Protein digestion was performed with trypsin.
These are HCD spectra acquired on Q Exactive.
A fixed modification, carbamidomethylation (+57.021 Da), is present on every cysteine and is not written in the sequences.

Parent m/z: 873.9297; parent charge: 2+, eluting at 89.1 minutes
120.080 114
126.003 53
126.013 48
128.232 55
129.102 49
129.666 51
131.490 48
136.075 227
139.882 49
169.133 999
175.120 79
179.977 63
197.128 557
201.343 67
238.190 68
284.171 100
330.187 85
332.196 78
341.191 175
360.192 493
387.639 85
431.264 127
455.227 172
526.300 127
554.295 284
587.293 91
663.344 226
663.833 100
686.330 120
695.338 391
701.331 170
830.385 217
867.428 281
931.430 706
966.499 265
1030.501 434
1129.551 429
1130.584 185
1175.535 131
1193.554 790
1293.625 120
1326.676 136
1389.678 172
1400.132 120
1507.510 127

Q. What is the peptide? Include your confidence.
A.
1. (pyro)-QFVPVYVTENM(ox)VGHK, 99%

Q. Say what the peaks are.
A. internal-VP-CO at 169.133; y10 at 1193.554; y8 at 931.430; internal-VP at 197.128; internal-PVY at 360.192; y9 at 1030.501; y10-CH4SO at 1129.551; y12^2 at 695.338; b5 at 554.295; y8-CH4SO at 867.428; y9-CH4SO at 966.499; Imm-Y at 136.075; y12-CH4SO^2 at 663.344; y7 at 830.385; y3 at 341.191; y12 at 1389.678; b4 at 455.227; y6 at 701.331; y10-H2O at 1175.535; a5 at 526.300; y12-H2O^2 at 686.330; Imm-F at 120.080; y2 at 284.171; y5 at 587.293; a3 at 330.187; y1-H2O at 129.102

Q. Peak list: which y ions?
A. y2, y3, y5, y6, y7, y8, y9, y10 and y12.

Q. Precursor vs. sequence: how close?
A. Calculation gives m/z 873.9296, hence an error of +0.1 ppm.